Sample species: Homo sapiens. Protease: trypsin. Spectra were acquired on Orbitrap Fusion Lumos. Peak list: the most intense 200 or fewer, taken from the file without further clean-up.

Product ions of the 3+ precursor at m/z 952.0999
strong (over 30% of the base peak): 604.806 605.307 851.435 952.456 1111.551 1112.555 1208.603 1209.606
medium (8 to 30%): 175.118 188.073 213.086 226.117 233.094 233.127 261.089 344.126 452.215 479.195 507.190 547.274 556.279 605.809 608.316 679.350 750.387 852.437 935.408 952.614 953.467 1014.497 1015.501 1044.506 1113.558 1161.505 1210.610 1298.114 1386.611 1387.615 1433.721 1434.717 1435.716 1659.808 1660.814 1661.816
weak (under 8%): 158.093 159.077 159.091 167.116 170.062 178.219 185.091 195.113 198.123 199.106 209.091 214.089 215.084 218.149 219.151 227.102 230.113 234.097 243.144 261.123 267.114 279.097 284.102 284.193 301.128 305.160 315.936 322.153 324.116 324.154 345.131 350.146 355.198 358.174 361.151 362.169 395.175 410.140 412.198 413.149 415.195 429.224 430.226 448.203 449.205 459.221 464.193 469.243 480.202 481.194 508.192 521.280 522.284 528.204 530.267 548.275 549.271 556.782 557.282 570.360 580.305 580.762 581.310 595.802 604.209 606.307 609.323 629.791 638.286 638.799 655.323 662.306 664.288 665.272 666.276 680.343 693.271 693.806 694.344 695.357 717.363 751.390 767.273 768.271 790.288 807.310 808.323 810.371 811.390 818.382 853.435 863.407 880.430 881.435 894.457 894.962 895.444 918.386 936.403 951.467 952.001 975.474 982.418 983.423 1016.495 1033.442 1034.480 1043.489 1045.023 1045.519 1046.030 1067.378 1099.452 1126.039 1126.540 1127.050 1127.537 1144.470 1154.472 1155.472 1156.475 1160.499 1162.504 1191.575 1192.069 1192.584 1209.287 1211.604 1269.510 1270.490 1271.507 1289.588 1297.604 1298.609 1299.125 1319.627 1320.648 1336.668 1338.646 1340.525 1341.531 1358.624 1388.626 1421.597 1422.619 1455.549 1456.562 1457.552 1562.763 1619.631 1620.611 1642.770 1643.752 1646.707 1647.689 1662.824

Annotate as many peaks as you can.
175.118 y1, 521.280 y4, 608.316 y5, 679.350 y6, 750.387 y7, 851.435 y8, 1014.497 y9, 1111.551 y10, 556.279 y10++, 1208.603 y11, 604.806 y11++, 1336.668 y12, 1433.721 y13, 717.363 y13++, 1562.763 y14, 1659.808 y15, 894.457 y16++, 1044.506 y18++, 1126.039 y19++, 1191.575 y20++, 1297.604 y22++, 261.089 b2, 604.209 b5, 767.273 b6, 1067.378 b8, 1421.597 b11, 1646.707 b13, 158.093 y1-NH3, 305.160 y2-NH3, 547.274 y10-H2O++, 595.802 y11-H2O++, 1319.627 y12-NH3, 1642.770 y15-NH3, 233.094 a2, 159.077 internal AS, 167.116 internal PP-CO, 185.091 internal PD-CO, 195.113 internal PP, 198.123 internal PQ-CO, 199.106 internal EP-CO, 209.091 internal EP-H2O, 213.086 internal PD, 226.117 internal PQ, 227.102 internal EP, 230.113 internal AAS, 233.127 internal PY-CO, 243.144 internal NK, 261.123 internal PY, 301.128 internal WN, 322.153 internal YW-CO, 324.154 internal PEP, 344.126 internal PDM, 350.146 internal YW, 355.198 internal KPE, 358.174 internal PPY, 362.169 internal PYT, 410.140 internal DMY, 429.224 internal WNK, 452.215 internal PEPQ, 459.221 internal PPYT, 464.193 internal YWN, 469.243 internal NKPE, 507.190 internal PDMY, 693.271 internal PDMYW, 807.310 internal PDMYWN, 159.091 imm(W), 214.089 internal PD isotope, 234.097 a2 isotope, 345.131 internal PDM isotope, 430.226 internal WNK isotope, 508.192 internal PDMY isotope, 556.782 y10++ isotope, 557.282 y10++ 2nd isotope, 605.307 y11++ isotope, 605.809 y11++ 2nd isotope, 606.307 y11++ 3rd isotope, 609.323 y5 isotope, 751.390 y7 isotope, 768.271 b6 isotope, 852.437 y8 isotope, 853.435 y8 2nd isotope, 894.962 y16++ isotope, 1015.501 y9 isotope, 1112.555 y10 isotope, 1113.558 y10 2nd isotope, 1126.540 y19++ isotope, 1127.050 y19++ 2nd isotope, 1192.069 y20++ isotope, 1209.606 y11 isotope, 1210.610 y11 2nd isotope, 1211.604 y11 3rd isotope, 1298.114 y22++ isotope, 1298.609 y22++ 2nd isotope, 1434.717 y13 isotope, 1435.716 y13 2nd isotope, 1660.814 y15 isotope, 1661.816 y15 2nd isotope, 1662.824 y15 3rd isotope

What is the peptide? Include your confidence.
MEPDMYWNKPEPQPPYTAASAQFR - 0.99

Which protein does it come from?
Bestrophin-1 (BEST1, O76090), residues 332 to 355.

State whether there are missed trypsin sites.
No, none.

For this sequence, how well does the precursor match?
Theory gives m/z 952.1036; the error is then -3.9 ppm.

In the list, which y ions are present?
y1, y4, y5, y6, y7, y8, y9, y10, y11, y12, y13, y14, y15, y16, y18, y19, y20 and y22.